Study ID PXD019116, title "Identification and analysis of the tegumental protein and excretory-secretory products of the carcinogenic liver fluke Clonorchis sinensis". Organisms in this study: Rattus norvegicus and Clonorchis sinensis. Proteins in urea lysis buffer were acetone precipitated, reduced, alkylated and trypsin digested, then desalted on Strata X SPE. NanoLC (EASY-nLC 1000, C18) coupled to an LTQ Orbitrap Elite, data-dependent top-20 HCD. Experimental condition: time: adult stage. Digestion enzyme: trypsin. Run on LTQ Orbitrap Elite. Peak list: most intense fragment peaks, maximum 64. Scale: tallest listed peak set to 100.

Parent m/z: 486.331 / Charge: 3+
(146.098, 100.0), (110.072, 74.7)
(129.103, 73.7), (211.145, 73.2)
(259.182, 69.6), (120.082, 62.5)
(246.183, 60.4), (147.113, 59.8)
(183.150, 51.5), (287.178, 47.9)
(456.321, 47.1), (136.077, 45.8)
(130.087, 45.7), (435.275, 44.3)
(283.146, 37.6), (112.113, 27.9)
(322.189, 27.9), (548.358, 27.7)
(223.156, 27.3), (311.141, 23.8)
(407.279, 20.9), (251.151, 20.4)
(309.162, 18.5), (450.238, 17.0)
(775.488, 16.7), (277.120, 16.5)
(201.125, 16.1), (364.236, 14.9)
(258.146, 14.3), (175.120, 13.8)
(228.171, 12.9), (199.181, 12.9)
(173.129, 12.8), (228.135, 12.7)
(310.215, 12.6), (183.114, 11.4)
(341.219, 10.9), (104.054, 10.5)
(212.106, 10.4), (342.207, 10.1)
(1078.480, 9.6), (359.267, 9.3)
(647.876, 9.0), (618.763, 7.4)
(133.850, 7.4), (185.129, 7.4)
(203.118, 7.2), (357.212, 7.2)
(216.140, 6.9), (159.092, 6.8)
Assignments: 110.072 is imm(H), 129.103 is y1-18, 130.087 is y1-17, 147.113 is y1, 185.129 is b2, 228.171 is y2-18, 246.183 is y2, 310.215 is internal PLV, 322.189 is internal ALH, 341.219 is internal ILN, 359.267 is y3, 364.236 is internal LHI, 407.279 is a4, 435.275 is b4, 456.321 is y4, 548.358 is b5, 775.488 is b7
Top hit: LALHILNILPLVK, probability 0.99
Chemical formula: C71H125N17O15
Theoretical neutral mass: 1455.9541 Da
Explained intensity: 41%
Bond coverage: 8 of 12
Order not shown by the fragments: L1-A2, L3-H4, L6-N7